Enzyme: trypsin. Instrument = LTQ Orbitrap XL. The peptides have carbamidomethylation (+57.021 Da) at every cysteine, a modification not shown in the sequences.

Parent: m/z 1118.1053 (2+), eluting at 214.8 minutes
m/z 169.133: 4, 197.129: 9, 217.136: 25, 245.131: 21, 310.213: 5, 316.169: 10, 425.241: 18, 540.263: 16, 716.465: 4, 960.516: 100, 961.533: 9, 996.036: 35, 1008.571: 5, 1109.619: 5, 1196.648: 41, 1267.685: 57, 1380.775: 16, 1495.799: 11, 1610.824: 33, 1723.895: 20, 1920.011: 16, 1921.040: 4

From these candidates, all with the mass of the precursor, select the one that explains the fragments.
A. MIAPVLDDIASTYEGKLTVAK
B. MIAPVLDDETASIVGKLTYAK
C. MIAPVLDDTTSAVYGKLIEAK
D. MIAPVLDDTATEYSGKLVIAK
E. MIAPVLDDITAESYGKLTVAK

A, sequence MIAPVLDDIASTYEGKLTVAK. Compare the matched b and y ions: 13 for A, 9 for B, 9 for C, 9 for D and 11 for E.

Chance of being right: 0.99
Marked peaks: y7 at 716.465 | y9 at 1008.571 | y10 at 1109.619 | y11 at 1196.648 | y12 at 1267.685 | y13 at 1380.775 | y14 at 1495.799 | y15 at 1610.824 | y16 at 1723.895 | y18^2+ at 960.516 | y19^2+ at 996.036 | b2 at 245.131 | b3 at 316.169 | a2 at 217.136 | PV-28 internal at 169.133 | PV internal at 197.129 | PVL internal at 310.213 | PVLD internal at 425.241 | PVLDD internal at 540.263